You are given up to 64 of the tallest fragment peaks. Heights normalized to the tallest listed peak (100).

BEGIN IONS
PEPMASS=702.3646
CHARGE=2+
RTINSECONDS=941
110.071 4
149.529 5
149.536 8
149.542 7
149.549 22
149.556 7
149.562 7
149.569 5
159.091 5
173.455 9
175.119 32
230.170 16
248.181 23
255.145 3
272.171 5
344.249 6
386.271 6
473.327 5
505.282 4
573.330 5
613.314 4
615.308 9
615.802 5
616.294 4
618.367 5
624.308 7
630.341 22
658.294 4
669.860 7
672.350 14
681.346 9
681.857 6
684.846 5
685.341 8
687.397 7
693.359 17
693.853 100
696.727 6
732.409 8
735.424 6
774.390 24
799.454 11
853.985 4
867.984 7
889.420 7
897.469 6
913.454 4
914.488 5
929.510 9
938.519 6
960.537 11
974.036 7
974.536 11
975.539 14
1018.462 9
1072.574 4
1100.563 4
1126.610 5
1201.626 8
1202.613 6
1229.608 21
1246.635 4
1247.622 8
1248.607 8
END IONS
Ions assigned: 159.091 (imm. W) | 175.119 (y1) | 230.170 (cleaved tag) | 386.271 (b1) | 613.314 (b3-17) | 615.308 (b8^2+) | 630.341 (b3) | 658.294 (y5-17) | 693.359 (p-18^2+) | 693.853 (p-17^2+) | 774.390 (y6) | 889.420 (y7) | 897.469 (b6-17) | 914.488 (b6) | 1018.462 (y8) | 1072.574 (a7) | 1100.563 (b7) | 1229.608 (b8)
Call: (+229.16)-REDVNAWER (confidence 99%)
PTMs: a TMT 6/10/11-plex tag on the N-terminus | Molecular formula: C57[13C]4H95N18[15N]O19 | Calculated monoisotopic mass: 1402.7156 Da | Precursor error: -0.7 ppm | Matched intensity: 46% | Bonds covered: 6 of 8 | Protein: Alpha-aminoadipic semialdehyde synthase, mitochondrial (AASS, Q9UDR5) | Location: 30-38 | Protein's organism: Homo sapiens | Neutral mass: 1402.715 Da

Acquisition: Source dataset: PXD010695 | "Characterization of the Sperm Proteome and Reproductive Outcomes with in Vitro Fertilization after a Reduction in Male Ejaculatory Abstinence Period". Taxon: Homo sapiens. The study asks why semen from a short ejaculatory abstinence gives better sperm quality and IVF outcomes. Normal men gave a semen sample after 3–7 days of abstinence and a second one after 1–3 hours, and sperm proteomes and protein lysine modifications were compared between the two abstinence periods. Sample details: material: sperm from semen; clinical group: normal. Digest: trypsin. Run on Orbitrap Fusion, fragmented with HCD.